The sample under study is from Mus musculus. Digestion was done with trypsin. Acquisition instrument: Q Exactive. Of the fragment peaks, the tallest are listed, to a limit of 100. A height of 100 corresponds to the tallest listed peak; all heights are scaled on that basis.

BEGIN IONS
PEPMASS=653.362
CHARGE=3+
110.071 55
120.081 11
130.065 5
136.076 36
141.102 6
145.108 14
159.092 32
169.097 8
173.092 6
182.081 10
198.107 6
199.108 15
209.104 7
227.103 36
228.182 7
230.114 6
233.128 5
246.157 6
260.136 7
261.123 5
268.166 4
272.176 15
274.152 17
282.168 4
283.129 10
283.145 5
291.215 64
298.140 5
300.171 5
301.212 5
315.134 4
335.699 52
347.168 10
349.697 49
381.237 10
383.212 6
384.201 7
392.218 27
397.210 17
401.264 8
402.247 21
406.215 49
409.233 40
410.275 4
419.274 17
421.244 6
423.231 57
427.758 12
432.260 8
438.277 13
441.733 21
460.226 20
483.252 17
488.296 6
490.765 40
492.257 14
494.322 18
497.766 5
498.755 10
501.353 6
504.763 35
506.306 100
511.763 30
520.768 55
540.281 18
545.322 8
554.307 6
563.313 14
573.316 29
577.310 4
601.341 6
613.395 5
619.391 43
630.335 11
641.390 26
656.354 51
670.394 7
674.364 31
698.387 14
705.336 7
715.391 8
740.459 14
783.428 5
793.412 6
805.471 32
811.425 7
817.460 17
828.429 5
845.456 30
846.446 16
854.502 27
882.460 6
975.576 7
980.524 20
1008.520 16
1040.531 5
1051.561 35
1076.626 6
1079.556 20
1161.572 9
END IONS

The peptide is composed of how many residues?
Peptide length = 14 residues.

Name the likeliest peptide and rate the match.
[+144.1021]-EWITHATGIWISQK[+144.1021] [99%]

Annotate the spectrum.
110.071: Imm-H; 145.108: whole tag; 159.092: Imm-W; 173.092: internal AT; 209.104: internal HA; 230.114: internal ATG; 246.157: a1; 272.176: internal WI-CO; 274.152: b1; 291.215: y1; 300.171: internal WI; 397.210: b5-H2O++; 401.264: y2-H2O; 402.247: y2-NH3; 406.215: b5++; 419.274: y2; 441.733: b6++; 483.252: b7-H2O++; 488.296: y7++; 492.257: b7++; 506.306: y3; 511.763: b8-H2O++; 520.768: b8++; 545.322: a3; 573.316: b3; 577.310: b9++; 619.391: y4; 656.354: b4-H2O; 674.364: b4; 783.428: a5; 793.412: b5-H2O; 805.471: y5; 811.425: b5; 882.460: b6; 975.576: y7; 1040.531: b8; 1076.626: y8

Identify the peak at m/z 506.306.
m/z 506.306 is due to y3, that is, the last 3 residues (SQK), charge 1+.

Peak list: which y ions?
y1, y2, y3, y4, y5, y7 and y8.